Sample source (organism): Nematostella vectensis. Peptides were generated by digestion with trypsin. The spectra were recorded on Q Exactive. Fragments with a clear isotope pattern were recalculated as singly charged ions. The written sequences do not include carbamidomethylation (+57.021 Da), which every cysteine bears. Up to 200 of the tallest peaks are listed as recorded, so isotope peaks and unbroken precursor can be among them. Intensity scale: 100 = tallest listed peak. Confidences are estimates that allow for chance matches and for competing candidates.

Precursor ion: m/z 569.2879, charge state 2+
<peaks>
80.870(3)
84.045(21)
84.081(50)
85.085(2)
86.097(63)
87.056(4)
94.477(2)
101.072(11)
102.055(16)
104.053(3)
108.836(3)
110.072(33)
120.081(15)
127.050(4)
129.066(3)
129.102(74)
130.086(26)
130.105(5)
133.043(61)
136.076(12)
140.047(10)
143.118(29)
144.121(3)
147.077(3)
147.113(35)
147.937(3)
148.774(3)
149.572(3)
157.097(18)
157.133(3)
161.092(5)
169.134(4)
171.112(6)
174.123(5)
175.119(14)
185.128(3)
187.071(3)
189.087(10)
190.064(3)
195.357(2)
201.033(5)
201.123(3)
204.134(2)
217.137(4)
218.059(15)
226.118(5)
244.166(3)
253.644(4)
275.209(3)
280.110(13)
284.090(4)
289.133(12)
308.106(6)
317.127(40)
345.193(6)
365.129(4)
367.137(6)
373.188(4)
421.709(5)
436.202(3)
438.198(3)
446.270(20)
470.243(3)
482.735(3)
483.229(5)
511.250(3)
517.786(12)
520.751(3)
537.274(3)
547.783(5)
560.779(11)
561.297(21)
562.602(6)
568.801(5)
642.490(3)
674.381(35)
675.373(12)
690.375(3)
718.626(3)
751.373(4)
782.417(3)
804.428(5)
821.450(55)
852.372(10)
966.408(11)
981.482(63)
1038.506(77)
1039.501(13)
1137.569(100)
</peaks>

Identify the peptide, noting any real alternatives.
VGCFLDNGKK
Reliability: confident, 99%
Other contenders: none in contention

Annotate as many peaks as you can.
84.08 [K-NH3 immonium], 85.09 [K-NH3 immonium+i], 86.10 [L/I immonium], 87.06 [N immonium], 120.08 [F immonium], 129.10 [a2], 130.09 [y1-NH3], 130.11 [a2+i], 133.04 [C(cam) immonium], 147.11 [y1], 157.10 [b2], 190.06 [GC-CO internal], 218.06 [GC internal], 275.21 [y2], 280.11 [CF-CO internal], 289.13 [a3], 308.11 [CF internal], 317.13 [b3], 365.13 [GCF internal], 446.27 [y4], 482.74 [y8-NH3^2], 511.25 [y9-NH3^2], 560.78 [p-NH3^2], 561.30 [y5], 674.38 [y6], 804.43 [y7-NH3], 821.45 [y7], 981.48 [y8], 1038.51 [y9], 1039.50 [y9+i], 1137.57 [p]

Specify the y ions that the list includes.
y1, y2, y4, y5, y6, y7, y8 and y9.